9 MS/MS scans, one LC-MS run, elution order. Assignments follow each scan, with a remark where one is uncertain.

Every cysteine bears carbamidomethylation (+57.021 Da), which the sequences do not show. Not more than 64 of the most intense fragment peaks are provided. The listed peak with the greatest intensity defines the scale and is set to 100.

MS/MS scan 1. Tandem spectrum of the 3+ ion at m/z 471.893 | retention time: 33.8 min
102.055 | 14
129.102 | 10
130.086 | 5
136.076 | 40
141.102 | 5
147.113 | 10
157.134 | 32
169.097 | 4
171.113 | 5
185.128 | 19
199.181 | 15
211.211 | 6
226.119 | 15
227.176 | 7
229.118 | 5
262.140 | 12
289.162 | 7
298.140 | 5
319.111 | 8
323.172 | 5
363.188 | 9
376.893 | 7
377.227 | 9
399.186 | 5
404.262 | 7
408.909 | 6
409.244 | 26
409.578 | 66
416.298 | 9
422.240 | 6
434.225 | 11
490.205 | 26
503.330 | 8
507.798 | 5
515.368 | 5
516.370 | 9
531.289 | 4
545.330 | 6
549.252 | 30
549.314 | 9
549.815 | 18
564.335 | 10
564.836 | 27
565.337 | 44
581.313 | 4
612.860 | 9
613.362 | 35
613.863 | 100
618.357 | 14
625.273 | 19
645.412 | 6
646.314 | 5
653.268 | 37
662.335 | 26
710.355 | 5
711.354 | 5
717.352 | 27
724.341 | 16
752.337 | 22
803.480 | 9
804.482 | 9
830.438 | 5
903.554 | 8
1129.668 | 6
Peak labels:
147.11  y1
262.14  y2
363.19  y3
434.23  y4
549.25  y5
662.34  y6
490.21  b3
653.27  b4
752.34  b5
129.10  y1-H2O
130.09  y1-NH3
625.27  b10-H2O 2+
724.34  a5
136.08  immonium Y
Proposed sequence: RDW[Dioxidation]YVIDATDK
P(correct): 0.85
Modified residues: dioxidation on W3
Monoisotopic mass: 1412.6572 Da
Bonds covered: 8 of 10
Measured neutral mass: 1412.657 Da

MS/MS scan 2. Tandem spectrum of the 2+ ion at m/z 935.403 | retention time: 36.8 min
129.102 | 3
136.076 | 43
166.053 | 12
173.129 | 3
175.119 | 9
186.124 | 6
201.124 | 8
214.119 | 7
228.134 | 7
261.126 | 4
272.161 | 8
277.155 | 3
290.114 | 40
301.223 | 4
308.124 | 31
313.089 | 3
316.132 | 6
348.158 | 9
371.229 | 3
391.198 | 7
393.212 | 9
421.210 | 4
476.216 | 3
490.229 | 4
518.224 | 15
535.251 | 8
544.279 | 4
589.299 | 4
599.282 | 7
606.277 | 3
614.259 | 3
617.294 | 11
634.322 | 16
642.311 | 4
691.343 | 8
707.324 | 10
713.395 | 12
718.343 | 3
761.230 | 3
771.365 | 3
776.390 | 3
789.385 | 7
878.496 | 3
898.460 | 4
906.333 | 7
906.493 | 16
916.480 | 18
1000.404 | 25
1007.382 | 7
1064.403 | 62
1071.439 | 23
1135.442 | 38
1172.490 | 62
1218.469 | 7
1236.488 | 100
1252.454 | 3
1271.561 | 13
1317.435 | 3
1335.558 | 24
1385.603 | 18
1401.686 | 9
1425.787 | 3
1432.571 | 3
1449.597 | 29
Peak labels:
175.12  y1
614.26  y4
906.33  y6
1007.38  y7
1064.40  y8
1135.44  y9
1236.49  y10
1335.56  y11
1449.60  y12
308.12  b3
421.21  b4
535.25  b5
634.32  b6
1000.40  y8-CH4SO
1071.44  y9-CH4SO
1172.49  y10-CH4SO
1218.47  y10-H2O
1271.56  y11-CH4SO
1385.60  y12-CH4SO
1432.57  y12-NH3
290.11  b3-H2O
518.22  b5-NH3
617.29  b6-NH3
718.34  b7-NH3
789.39  b8-NH3
393.21  a4
173.13  internal VT-CO
186.12  internal NV-CO
201.12  internal VT
214.12  internal NV
228.13  internal LN
272.16  internal VTA
277.16  internal YL
391.20  internal YLN
136.08  immonium Y
Proposed sequence: GSYLNVTAGTM[Dioxidation]EEM[Oxidation]YR
P(correct): 0.90
Modified residues: dioxidation on M11 and oxidation on M14
Monoisotopic mass: 1868.7921 Da
Bonds covered: 10 of 15
Measured neutral mass: 1868.791 Da

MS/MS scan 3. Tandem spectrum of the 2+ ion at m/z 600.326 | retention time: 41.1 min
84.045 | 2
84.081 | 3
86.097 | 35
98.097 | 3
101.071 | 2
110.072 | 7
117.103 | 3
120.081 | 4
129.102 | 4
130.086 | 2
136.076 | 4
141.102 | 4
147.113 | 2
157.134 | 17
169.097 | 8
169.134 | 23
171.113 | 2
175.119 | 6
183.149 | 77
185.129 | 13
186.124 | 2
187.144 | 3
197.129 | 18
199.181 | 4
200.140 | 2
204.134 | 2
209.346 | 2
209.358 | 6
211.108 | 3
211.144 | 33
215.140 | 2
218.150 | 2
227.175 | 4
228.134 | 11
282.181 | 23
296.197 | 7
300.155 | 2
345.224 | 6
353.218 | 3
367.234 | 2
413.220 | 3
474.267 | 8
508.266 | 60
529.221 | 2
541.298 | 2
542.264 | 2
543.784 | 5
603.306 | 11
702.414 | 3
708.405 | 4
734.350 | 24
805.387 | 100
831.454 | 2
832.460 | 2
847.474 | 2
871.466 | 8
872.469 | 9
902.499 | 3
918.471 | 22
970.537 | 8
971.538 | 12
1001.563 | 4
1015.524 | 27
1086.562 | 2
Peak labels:
175.12  y1
345.22  y3
474.27  y4
603.31  y5
734.35  y6
805.39  y7
918.47  y8
1015.52  y9
508.27  y9 2+
1086.56  y10
543.78  y10 2+
185.13  b2
282.18  b3
157.13  a2
141.10  internal AP-CO
169.10  internal AP
171.11  internal GL
183.15  internal PI-CO
211.14  internal PI
300.16  internal EGL
353.22  internal APIA
413.22  internal PIAM
542.26  internal PIAME
84.05  immonium E-H2O
86.10  immonium L/I
Proposed sequence: IAPIAMEEGLR
P(correct): 0.99
Modified residues: none
Monoisotopic mass: 1198.6380 Da
Bonds covered: 9 of 10
Measured neutral mass: 1198.637 Da

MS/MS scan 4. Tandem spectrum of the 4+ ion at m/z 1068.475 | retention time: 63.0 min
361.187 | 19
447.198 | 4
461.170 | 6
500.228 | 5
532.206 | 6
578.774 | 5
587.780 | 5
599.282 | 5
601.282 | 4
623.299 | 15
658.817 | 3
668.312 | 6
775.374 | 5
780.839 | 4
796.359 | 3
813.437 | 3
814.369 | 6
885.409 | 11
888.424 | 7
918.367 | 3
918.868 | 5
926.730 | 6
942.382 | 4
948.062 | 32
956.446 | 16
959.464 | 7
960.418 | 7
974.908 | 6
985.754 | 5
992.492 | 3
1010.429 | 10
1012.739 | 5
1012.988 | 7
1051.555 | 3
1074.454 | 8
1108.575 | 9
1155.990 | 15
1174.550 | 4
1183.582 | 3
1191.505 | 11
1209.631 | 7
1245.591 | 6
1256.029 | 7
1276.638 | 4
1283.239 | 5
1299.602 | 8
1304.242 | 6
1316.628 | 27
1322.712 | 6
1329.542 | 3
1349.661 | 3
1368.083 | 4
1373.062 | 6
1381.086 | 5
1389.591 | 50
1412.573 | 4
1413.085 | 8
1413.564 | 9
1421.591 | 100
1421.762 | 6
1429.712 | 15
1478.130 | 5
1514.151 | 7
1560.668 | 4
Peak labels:
668.31  y5
960.42  y7
1560.67  y12
780.84  y12 2+
918.37  y14 2+
974.91  y15 2+
1010.43  y16 2+
1074.45  y17 2+
1155.99  y18 2+
1191.51  y19 2+
1256.03  y20 2+
1329.54  y21 2+
1373.06  y22 2+
1421.59  y23 2+
948.06  y23 3+
1478.13  y24 2+
985.75  y24 3+
1304.24  y34 3+
361.19  b3
888.42  b8
959.46  b9
1174.55  b11
1245.59  b12
1316.63  b13
1429.71  b14
447.20  y3-NH3
1389.59  y23-CH4SO 2+
1412.57  y23-H2O 2+
1413.09  y23-NH3 2+
1299.60  b13-NH3
461.17  internal PSM[Oxidation]E
532.21  internal PSM[Oxidation]EA
599.28  internal PPEGFA
918.87  y14 2+ M+1
Proposed sequence: VFNPPEGFASQAAIPSM[Oxidation]EAYQALCDEAERDYEGFW[Dioxidation]AR
P(correct): 0.85
Modified residues: oxidation on M17 and dioxidation on W35
Monoisotopic mass: 4269.8684 Da
Bonds covered: 19 of 36
Measured neutral mass: 4269.871 Da

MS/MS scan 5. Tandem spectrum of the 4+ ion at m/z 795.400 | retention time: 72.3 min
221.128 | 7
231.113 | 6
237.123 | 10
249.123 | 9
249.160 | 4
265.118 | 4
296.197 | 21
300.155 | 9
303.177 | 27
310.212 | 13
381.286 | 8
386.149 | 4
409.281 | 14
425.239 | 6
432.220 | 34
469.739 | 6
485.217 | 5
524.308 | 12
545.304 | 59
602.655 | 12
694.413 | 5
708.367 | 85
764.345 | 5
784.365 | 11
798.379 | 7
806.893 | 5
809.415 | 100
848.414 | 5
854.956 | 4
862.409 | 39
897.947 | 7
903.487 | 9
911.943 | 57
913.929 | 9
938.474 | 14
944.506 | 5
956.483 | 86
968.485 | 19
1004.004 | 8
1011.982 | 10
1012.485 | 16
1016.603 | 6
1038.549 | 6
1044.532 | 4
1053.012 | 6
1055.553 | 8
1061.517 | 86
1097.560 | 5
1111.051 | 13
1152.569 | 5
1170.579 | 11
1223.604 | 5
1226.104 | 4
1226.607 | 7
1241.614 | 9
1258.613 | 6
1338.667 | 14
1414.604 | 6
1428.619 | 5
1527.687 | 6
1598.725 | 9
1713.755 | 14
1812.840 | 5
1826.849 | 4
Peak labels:
303.18  y2
432.22  y3
545.30  y4
708.37  y5
809.42  y6
956.48  y7
1055.55  y8
1170.58  y9
1241.61  y10
296.20  b3
409.28  b4
524.31  b5
694.41  b7
1038.55  b10
1338.67  b12
798.38  b14 2+
862.41  b15 2+
911.94  b16 2+
968.49  b17 2+
1004.00  b18 2+
1061.52  b19 2+
1111.05  b20 2+
938.47  y7-H2O
469.74  y7-H2O 2+
1152.57  y9-H2O
1223.60  y10-H2O
1053.01  b19-NH3 2+
1226.10  b22-H2O 2+
1226.61  b22-NH3 2+
381.29  a4
221.13  internal FT-CO
231.11  internal FT-H2O
237.12  internal TY-CO
249.12  internal FT
265.12  internal TY
300.16  internal LAD
310.21  internal PVI
386.15  internal PCQ
425.24  internal PVIN[Deamidated]
485.22  internal PCQV
Proposed sequence: VPVIN[Deamidated]GLTNEYHPCQVLADVFTYIEQR as its M+2 isotope
P(correct): 0.90
Modified residues: deamidation on N5
Monoisotopic mass: 3175.5648 Da
Bonds covered: 18 of 26
Measured neutral mass: 3177.571 Da (M+2 peak)

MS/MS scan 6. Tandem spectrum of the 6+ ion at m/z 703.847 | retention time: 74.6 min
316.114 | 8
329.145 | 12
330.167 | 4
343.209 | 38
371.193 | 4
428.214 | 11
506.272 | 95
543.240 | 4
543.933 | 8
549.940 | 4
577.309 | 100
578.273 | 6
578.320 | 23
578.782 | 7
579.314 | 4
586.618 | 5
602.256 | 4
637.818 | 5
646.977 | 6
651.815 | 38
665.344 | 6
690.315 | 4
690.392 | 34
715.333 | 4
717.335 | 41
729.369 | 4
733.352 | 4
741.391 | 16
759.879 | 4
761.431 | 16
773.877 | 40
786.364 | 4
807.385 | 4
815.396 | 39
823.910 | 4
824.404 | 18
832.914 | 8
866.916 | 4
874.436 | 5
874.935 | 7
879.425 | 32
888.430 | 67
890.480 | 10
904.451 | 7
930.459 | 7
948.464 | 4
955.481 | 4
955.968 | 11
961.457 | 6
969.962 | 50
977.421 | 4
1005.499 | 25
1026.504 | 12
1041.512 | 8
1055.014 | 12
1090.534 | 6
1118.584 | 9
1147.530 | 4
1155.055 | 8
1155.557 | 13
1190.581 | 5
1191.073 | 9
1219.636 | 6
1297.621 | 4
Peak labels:
343.21  y3
506.27  y4
577.31  y5
690.39  y6
761.43  y7
890.48  y8
1005.50  y9
1118.58  y10
1219.64  y11
741.39  b6
904.45  b7
1041.51  b8
1155.56  b9
651.82  b10 2+
717.34  b11 2+
773.88  b12 2+
824.40  b13 2+
549.94  b13 3+
888.43  b14 2+
969.96  b15 2+
646.98  b15 3+
1026.50  b16 2+
1055.01  b17 2+
1090.53  b18 2+
1155.06  b19 2+
1190.58  b20 2+
1297.62  b22 2+
665.34  y12-H2O 2+
729.37  y13-H2O 2+
815.40  b13-H2O 2+
879.43  b14-H2O 2+
961.46  b15-NH3 2+
316.11  internal DEA
329.15  internal GAEA
330.17  internal TLD
371.19  internal LGAE
1191.07  b20 2+ M+1
Proposed sequence: LRENLDYHNFMLTQYLGAEAVDFQQTLDEALAYAPR as its M+2 isotope
P(correct): 0.98
Modified residues: none
Monoisotopic mass: 4215.0371 Da
Bonds covered: 25 of 35
Measured neutral mass: 4217.038 Da (M+2 peak)

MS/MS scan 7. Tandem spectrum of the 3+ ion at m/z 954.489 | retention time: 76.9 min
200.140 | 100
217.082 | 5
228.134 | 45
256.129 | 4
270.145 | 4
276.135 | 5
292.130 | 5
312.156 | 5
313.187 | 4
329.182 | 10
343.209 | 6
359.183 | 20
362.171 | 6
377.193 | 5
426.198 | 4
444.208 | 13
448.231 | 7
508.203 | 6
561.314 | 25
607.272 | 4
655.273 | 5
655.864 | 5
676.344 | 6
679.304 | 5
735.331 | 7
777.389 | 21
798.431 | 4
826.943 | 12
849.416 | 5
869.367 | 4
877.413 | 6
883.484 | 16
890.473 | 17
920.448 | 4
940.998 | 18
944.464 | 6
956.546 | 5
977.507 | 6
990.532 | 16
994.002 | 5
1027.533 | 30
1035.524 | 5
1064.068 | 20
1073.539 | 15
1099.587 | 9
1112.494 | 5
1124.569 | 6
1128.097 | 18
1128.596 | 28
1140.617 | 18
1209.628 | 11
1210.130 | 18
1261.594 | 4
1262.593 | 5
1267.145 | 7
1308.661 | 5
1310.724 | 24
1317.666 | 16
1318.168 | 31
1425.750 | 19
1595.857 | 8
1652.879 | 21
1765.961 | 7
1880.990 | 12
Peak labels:
377.19  y2
448.23  y3
561.31  y4
676.34  y5
777.39  y6
890.47  y7
1027.53  y8
1140.62  y9
1310.72  y11
655.86  y11 2+
1425.75  y12
1595.86  y14
798.43  y14 2+
1652.88  y15
826.94  y15 2+
1765.96  y16
883.48  y16 2+
1880.99  y17
941.00  y17 2+
990.53  y18 2+
1064.07  y19 2+
1099.59  y20 2+
1128.10  y21 2+
1209.63  y22 2+
1267.15  y23 2+
1317.67  y24 2+
228.13  b2
329.18  b3
444.21  b4
607.27  b5
735.33  b7
359.18  y2-H2O
1308.66  y24-H2O 2+
312.16  b3-NH3
426.20  b4-H2O
200.14  a2
217.08  internal TD
276.14  internal GAF
292.13  internal YGA
362.17  internal FVD
1128.60  y21 2+ M+1
1210.13  y22 2+ M+1
1318.17  y24 2+ M+1
Proposed sequence: NITDYGAFVDLGGIDGLLHITDLAW[Oxidation]R
P(correct): 0.75
Measured neutral mass: 2860.445 Da

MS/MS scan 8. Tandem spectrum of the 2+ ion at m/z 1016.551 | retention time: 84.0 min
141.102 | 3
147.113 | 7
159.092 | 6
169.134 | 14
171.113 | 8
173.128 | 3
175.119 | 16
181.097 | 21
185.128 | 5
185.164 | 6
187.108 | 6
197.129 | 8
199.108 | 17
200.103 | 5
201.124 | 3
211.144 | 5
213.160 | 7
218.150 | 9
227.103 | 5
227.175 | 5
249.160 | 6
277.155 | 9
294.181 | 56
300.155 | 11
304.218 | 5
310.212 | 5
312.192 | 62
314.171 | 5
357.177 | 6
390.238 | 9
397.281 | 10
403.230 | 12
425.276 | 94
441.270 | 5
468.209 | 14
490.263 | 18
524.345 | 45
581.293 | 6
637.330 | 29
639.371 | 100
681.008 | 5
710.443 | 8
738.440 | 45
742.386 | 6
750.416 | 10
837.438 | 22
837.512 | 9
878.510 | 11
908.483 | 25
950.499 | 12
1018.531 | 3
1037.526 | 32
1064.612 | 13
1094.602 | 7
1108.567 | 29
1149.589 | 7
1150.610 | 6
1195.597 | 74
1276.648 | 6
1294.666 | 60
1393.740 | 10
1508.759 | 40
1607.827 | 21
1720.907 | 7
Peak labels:
147.11  y1
218.15  y2
403.23  y4
490.26  y5
637.33  y6
750.42  y7
908.48  y9
1037.53  y10
1108.57  y11
1195.60  y12
1294.67  y13
1393.74  y14
1508.76  y15
1607.83  y16
1720.91  y17
199.11  b2
312.19  b3
425.28  b4
524.35  b5
639.37  b6
738.44  b7
837.51  b8
201.12  y2-NH3
1276.65  y13-H2O
181.10  b2-H2O
294.18  b3-H2O
171.11  a2
397.28  a4
710.44  a7
185.16  internal LV-CO
187.11  internal VS
200.10  internal QA
213.16  internal LV
227.18  internal IL
314.17  internal VDV
441.27  internal ILVD
Proposed sequence: [Delta:H(2)C(2)]-ATILVDVVSAEASIFSGQAK
P(correct): 0.90
Modified residues: an acetaldehyde adduct on the N-terminus
Monoisotopic mass: 2031.0888 Da
Bonds covered: 16 of 19
Measured neutral mass: 2031.087 Da

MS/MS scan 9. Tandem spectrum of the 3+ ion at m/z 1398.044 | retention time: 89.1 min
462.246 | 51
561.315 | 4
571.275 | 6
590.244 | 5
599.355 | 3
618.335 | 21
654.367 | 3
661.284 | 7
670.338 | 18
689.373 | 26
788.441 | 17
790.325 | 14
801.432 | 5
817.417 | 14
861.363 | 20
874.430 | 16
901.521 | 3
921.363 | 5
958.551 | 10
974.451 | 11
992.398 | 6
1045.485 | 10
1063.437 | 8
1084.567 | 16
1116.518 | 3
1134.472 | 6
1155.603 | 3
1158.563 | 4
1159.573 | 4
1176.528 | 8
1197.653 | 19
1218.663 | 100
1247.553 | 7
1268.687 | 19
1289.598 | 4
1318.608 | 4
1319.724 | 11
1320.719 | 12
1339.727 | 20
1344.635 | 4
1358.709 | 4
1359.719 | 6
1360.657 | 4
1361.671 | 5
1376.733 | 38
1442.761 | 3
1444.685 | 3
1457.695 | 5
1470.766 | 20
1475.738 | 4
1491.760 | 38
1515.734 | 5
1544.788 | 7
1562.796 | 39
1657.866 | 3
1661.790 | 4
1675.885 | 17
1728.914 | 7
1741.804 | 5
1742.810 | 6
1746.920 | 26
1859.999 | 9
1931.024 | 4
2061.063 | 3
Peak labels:
462.25  y3
561.32  y4
618.34  y5
689.37  y6
788.44  y7
901.52  y8
958.55  y9
1218.66  y11
1376.73  y13
1491.76  y14
1562.80  y15
1675.89  y16
1746.92  y17
1860.00  y18
1931.02  y19
571.28  b5
670.34  b6
817.42  b7
874.43  b8
1084.57  b10
1197.65  b11
1268.69  b12
1339.73  b13
1470.77  b14
1544.79  y15-H2O
1657.87  y16-H2O
1728.91  y17-H2O
590.24  internal PFDTE
661.28  internal PFDTEA
Proposed sequence: LAQEEVFGPLLAAMPFDTEAEAIALAN[Deamidated]GTPYGLVAGVWTR as its M+2 isotope
P(correct): 0.90
Modified residues: deamidation on N27
Monoisotopic mass: 4189.1082 Da
Bonds covered: 24 of 39
Measured neutral mass: 4191.110 Da (M+2 peak)

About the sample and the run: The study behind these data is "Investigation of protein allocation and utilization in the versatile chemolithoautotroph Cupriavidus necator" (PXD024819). organism=Cupriavidus necator H16. Experimental condition: strain: H16 (DSM 428); genome: GCA_000009285.2; material: whole cells; setting: chemostat steady state; medium: minimal medium, ammonium limitation (fructose carbon source); dilution rate: 0.20 per hour. Protease for the digest: trypsin. Precursors were fragmented using HCD; instrument: Q Exactive HF.